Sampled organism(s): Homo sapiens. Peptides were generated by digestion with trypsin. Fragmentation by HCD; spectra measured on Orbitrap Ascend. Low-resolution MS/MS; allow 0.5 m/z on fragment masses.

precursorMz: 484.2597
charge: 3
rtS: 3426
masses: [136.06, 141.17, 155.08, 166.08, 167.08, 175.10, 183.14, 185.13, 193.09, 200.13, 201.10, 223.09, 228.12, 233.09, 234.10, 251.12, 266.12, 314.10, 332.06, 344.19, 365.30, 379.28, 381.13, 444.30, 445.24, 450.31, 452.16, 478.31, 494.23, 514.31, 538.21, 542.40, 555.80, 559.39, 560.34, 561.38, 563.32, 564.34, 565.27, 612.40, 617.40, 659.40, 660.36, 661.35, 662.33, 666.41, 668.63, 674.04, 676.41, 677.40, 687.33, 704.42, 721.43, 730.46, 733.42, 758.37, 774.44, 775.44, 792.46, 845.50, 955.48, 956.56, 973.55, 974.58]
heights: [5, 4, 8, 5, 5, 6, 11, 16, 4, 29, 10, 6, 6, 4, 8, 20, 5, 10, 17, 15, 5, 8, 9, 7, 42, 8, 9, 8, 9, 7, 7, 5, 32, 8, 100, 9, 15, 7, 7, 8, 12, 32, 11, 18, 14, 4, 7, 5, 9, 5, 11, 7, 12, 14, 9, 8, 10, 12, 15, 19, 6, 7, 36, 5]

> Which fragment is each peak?
185.13 is y1 +R[+10.0083], 445.24 is y3 +LF, 560.34 is y4 +D, 659.40 is y5 +V, 730.46 is y6 +A, 845.50 is y7 +D, 973.55 is y8 +Q, 555.80 is y9(2+) +H, 612.40 is y10(2+) +L, 228.12 is b2 +NL, 478.31 is b4 +LH, 721.43 is b6 +QD, 792.46 is b7 +A, 542.40 is y4-18, 955.48 is y8-18, 704.42 is b6-17, 774.44 is b7-18, 775.44 is b7-17, 200.13 is a2, 450.31 is a4, 561.38 is y4 isotope, 660.36 is y5 isotope, 974.58 is y8 isotope

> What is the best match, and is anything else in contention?
NLLHQDAVDLFR[+10.0083] (prob. 0.99)

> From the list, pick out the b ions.
b2, b4, b6 and b7.

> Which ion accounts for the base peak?
The signal at m/z 560.34 corresponds to y4, namely the last 4 residues (DLFR), charge 1+.